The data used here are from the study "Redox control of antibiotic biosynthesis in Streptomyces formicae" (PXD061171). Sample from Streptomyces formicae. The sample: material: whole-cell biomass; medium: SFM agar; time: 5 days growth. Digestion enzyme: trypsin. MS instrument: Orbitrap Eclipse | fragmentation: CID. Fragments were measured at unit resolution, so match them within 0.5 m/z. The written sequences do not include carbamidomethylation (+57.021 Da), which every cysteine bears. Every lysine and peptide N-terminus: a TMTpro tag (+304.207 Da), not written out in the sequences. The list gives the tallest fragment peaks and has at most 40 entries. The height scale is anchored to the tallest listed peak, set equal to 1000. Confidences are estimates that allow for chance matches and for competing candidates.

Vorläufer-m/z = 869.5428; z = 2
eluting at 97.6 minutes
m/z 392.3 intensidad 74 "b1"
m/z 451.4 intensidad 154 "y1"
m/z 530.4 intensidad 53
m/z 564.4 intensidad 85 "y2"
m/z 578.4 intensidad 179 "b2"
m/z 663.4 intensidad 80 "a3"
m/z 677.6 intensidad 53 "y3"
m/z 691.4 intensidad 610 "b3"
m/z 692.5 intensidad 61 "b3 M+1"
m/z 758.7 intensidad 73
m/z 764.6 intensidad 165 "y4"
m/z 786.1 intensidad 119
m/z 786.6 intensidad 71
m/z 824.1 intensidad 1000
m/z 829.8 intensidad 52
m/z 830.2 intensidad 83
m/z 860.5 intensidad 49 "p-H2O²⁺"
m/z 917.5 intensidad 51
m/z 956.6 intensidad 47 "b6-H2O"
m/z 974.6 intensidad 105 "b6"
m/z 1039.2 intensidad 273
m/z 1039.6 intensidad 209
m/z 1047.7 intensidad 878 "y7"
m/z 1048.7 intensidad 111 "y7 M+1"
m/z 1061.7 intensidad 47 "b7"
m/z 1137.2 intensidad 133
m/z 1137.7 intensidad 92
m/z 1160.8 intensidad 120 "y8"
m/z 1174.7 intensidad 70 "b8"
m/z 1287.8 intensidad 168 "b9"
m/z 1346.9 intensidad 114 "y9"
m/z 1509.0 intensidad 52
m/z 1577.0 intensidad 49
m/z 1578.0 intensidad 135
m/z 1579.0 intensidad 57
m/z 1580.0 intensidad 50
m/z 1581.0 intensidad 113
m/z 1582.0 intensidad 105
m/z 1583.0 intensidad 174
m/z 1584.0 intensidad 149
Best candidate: SWLPSVSLLK
Match confidence: 0.99
Chemical formula: C70[13C]14H138N14[15N]4O20; Monoisotopic mass: 1737.0686 Da; Mass error: +1.4 ppm; Share of listed intensity explained: 51%; Backbone bonds with an ion: 7 of 9; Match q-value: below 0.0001; Source protein: Fructokinase (KY5_1884, A0A291Q5M0); Precursor neutral mass: 1737.071 Da